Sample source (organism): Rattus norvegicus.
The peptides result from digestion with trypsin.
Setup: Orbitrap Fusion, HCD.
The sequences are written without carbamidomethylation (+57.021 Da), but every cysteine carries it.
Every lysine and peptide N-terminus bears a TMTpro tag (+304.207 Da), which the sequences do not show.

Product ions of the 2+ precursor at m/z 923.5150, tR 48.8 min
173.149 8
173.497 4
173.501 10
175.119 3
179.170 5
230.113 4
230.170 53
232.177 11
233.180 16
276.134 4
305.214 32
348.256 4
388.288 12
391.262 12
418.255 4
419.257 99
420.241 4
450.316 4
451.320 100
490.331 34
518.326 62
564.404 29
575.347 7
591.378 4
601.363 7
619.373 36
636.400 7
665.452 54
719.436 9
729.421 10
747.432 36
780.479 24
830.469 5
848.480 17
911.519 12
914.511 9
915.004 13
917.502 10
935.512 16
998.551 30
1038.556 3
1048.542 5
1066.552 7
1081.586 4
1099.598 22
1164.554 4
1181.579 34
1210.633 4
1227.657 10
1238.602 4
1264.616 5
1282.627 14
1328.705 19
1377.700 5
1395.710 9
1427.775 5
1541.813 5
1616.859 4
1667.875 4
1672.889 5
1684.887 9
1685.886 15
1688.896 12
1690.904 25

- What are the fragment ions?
  y1 451.320
b1 419.257
b2 518.326
y3 665.452
b4 747.432
b3 619.373
a2 490.331
b8 1181.579
whole tag 305.214
y6 998.551
y2 564.404
y4 780.479
y7 1099.598
y9 1328.705
b5 848.480
b6 935.512
b9 1282.627
p-17^2+ 915.004
y5 911.519
a1 391.262
b6-18 917.502
y8 1227.657
b4-18 729.421
b10 1395.710
a4 719.436
p-18^2+ 914.511
b3-18 601.363
b7 1066.552
b10-18 1377.700
b7-18 1048.542
b5-18 830.469
b9-18 1264.616
y10 1427.775
b8-17 1164.554
int. TQ 230.113
a3 591.378
y8-17 1210.633
y7-18 1081.586
a7 1038.556

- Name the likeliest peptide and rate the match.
  NVTQTSMDTLK
ID confidence: high, 99%

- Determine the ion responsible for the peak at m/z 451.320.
  The signal at m/z 451.320 corresponds to y1, namely the last residue (K), charge 1+.

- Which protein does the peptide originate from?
  Rab3 GTPase-activating protein non-catalytic subunit (Rab3gap2, Q5U1Z0), residues 609 to 619 (other genes whose proteins hold it: 1).

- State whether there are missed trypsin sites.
  Missed cleavages: none.